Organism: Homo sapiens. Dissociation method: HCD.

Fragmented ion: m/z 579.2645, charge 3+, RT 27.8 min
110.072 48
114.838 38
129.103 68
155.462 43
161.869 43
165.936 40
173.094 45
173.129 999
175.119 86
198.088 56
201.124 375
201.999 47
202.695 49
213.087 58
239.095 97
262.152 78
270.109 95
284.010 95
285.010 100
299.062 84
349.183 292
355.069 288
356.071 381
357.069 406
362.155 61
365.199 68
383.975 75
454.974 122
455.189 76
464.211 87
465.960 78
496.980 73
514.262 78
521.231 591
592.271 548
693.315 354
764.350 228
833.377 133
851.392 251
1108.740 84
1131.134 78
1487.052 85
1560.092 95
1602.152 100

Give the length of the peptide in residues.
It contains 19 residues.

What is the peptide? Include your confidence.
SIEGGGPDATSATAGDSSR
Posterior probability: 0.99

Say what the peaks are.
mz,ion
173.094,int(AT)
173.129,a2
175.119,y1
201.124,b2
213.087,int(PD)
262.152,y2
270.109,int(GPD)
349.183,y3
464.211,y4
521.231,y5
592.271,y6
693.315,y7
764.350,y8
833.377,y9-H2O
851.392,y9

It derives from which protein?
Protein FAM43A (FAM43A, Q8N2R8), residues 392 to 410.

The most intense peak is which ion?
m/z 173.129 is due to a2, that is, the first 2 residues (SI), charge 1+, minus CO.

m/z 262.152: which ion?
m/z 262.152, ion y2, the last 2 residues (SR), charge 1+.